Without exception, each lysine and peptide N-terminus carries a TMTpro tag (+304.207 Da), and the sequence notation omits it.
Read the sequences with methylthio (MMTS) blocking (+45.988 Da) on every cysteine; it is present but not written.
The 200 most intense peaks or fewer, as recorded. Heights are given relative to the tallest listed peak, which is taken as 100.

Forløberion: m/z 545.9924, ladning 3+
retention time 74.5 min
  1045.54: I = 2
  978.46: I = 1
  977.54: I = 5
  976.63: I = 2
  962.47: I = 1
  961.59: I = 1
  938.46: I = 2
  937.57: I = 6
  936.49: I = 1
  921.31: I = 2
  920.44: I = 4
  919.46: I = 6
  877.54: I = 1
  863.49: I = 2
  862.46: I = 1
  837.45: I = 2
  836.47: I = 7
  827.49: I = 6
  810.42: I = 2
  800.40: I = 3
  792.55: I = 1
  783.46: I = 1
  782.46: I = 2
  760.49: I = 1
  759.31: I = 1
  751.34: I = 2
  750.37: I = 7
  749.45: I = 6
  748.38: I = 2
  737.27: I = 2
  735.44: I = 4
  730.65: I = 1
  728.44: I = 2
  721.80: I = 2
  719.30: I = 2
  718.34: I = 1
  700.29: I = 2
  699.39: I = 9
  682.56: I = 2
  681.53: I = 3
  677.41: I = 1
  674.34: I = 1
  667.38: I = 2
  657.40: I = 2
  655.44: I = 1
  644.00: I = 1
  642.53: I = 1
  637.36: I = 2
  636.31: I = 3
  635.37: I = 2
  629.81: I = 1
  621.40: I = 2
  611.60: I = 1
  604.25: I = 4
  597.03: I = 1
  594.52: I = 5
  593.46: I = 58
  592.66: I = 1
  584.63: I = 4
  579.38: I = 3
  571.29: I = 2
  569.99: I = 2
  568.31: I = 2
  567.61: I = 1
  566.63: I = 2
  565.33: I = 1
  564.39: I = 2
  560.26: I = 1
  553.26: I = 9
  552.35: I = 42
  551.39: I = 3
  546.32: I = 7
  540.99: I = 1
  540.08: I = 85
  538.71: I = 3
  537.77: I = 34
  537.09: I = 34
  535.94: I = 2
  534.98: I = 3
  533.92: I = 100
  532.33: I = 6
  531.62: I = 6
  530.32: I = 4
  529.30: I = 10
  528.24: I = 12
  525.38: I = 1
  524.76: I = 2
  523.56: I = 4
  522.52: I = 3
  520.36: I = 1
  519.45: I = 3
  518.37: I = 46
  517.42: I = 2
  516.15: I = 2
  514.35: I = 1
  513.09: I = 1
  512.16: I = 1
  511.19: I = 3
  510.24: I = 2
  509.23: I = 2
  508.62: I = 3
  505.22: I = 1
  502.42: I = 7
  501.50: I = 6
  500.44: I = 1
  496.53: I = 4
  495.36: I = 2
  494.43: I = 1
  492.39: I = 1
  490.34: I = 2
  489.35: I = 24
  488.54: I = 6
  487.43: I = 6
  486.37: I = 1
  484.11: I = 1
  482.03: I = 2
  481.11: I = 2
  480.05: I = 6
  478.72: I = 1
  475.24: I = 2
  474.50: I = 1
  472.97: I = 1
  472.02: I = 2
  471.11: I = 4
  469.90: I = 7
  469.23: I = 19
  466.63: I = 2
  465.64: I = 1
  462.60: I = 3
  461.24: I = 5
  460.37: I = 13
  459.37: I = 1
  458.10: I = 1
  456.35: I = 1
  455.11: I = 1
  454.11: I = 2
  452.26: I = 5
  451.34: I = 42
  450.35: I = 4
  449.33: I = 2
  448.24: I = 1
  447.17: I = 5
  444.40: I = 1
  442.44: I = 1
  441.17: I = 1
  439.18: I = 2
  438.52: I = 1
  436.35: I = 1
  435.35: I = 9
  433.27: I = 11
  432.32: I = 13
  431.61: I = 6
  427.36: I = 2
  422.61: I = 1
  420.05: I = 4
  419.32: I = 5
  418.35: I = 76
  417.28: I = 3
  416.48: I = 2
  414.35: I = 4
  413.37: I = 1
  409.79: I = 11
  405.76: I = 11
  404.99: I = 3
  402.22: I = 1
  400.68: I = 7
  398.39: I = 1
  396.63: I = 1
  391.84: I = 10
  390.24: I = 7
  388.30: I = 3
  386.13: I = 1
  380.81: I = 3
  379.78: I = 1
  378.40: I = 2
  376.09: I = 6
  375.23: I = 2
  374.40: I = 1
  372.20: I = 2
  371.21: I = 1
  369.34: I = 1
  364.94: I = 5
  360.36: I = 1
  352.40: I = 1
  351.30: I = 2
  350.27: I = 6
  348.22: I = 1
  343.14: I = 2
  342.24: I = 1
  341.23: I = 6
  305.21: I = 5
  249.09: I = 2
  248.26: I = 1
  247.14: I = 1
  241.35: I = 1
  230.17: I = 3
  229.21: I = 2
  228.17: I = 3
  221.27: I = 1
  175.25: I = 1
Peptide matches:
1) IMTSVTFTK, strong
Intensity explained: 45% | Cleavages seen: 5 of 8 | Order not shown by the fragments: M2-V5
Peaks accounted for: a(1) 390.24 | y(4)-H2O²⁺ 391.84 | b(5)-H2O²⁺ 409.79 | b(1) 418.35 | b(1) iso1 419.32 | y(1) 451.34 | y(1) iso1 452.26 | b(6)-H2O²⁺ 460.37 | b(6)²⁺ 469.23 | b(7)-H2O²⁺ 533.92 | precursor-H2O³⁺ 540.08 | y(2) 552.35 | y(2) iso1 553.26 | b(8)²⁺ 593.46 | y(3) 699.39 | y(3) iso1 700.29 | y(4) 800.40 | b(5) 836.47 | b(5) iso1 837.45 | b(6) 937.57 | b(6) iso1 938.46

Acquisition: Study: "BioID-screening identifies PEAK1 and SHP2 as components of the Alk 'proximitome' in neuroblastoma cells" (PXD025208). The sample material stems from Homo sapiens. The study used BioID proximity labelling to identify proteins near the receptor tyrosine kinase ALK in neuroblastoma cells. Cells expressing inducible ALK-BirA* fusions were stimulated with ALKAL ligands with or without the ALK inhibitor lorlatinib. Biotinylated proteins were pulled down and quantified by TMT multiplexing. The sample: strain: neuroblastoma cell line expressing inducible ALK-BirA*; material: cells; extract: streptavidin pull-down of biotinylated proteins. Digestion of the proteins employed trypsin. MS2 spectra: CID, acquired on Orbitrap Fusion Lumos. Low-resolution MS/MS; allow 0.5 m/z on fragment masses.